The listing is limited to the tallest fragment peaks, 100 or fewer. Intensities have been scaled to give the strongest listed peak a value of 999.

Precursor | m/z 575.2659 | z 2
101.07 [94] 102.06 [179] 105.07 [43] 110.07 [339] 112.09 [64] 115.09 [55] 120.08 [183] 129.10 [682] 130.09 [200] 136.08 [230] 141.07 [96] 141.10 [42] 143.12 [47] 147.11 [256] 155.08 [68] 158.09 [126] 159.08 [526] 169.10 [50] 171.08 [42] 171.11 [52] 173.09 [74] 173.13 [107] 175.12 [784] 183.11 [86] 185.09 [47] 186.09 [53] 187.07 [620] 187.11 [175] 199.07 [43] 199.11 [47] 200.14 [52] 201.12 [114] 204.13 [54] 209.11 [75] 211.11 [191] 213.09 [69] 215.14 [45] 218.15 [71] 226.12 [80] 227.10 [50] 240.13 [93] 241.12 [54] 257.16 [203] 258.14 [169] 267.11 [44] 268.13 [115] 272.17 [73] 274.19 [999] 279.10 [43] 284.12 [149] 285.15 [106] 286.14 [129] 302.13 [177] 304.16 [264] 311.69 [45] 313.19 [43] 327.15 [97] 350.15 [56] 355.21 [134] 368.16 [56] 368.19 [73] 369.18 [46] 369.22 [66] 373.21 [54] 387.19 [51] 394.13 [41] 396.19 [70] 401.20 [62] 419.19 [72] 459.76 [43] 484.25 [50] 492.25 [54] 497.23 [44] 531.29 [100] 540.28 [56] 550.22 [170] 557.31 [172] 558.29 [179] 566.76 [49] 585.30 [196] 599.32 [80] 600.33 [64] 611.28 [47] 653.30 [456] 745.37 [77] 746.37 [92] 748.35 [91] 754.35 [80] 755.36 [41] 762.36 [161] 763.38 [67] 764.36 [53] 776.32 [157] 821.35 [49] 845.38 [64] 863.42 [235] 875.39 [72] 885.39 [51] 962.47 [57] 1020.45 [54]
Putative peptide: LD[Dehydrated]GQTPHDER
P(correct): 0.85
Alternatives: none in contention
PTMs: dehydration on D2; Elemental formula: C47H72N16O18; Theoretical neutral mass: 1148.5210 Da; Bond coverage: 7 of 9; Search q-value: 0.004; From protein: SWI/SNF-related matrix-associated actin-dependent regulator of chromatin subfamily A member 5 (SMARCA5, O60264); Location: 529-538; Species: Homo sapiens; Precursor neutral mass: 1148.517 Da
Matched peaks: immonium Q 101.07, immonium E 102.06, immonium H 110.07, immonium R-NH3 112.09, y1-NH3+ 158.09, y1+ 175.12, a2+ 183.11, b2+ 211.11, a3+ 240.13, b3+ 268.13, y2+ 304.16, y5++ 327.15, PHD internal 350.15, a4+ 368.19, b4+ 396.19, y3+ 419.19, b5+ 497.23, y5+ 653.30, y6+ 754.35

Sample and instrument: Sampled organism(s): Homo sapiens. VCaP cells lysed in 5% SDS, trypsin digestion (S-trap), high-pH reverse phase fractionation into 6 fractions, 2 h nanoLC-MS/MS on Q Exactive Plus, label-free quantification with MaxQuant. Conditions of this sample: strain: VCaP; material: prostate cancer cell line. For digestion, trypsin was used. The instrument in this experiment was Q Exactive Plus; ions were fragmented by HCD.